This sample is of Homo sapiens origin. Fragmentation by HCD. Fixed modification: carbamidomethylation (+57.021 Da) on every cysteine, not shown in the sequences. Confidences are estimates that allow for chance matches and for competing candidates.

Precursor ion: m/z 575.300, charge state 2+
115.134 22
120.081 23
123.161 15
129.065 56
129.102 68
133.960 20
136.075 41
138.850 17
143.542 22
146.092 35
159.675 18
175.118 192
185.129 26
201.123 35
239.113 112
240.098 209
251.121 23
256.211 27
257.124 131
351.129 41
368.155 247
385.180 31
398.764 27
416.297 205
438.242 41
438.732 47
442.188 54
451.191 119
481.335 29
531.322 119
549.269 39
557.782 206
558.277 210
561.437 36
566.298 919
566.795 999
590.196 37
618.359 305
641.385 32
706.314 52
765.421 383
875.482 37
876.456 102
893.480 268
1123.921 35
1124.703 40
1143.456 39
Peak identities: 175.12 -> y1+, 416.30 -> y3+, 531.32 -> y4+, 618.36 -> y5+, 765.42 -> y6+, 893.48 -> y7+, 257.12 -> b2+, 385.18 -> b3+, 876.46 -> y7-NH3+, 438.24 -> y7-H2O++, 438.73 -> y7-NH3++, 239.11 -> b2-H2O+, 240.10 -> b2-NH3+, 368.16 -> b3-NH3+, 566.30 -> precursor-H2O++, 566.80 -> precursor-NH3++, 120.08 -> imm F
Rank 1: QQQFSDLKR (0.90)
Modifications: none
Intensity explained: 75%
From protein: Pre-mRNA-processing factor 6 (PRPF6, O94906)
Protein positions: 139-147
Precursor neutral mass: 1148.585 Da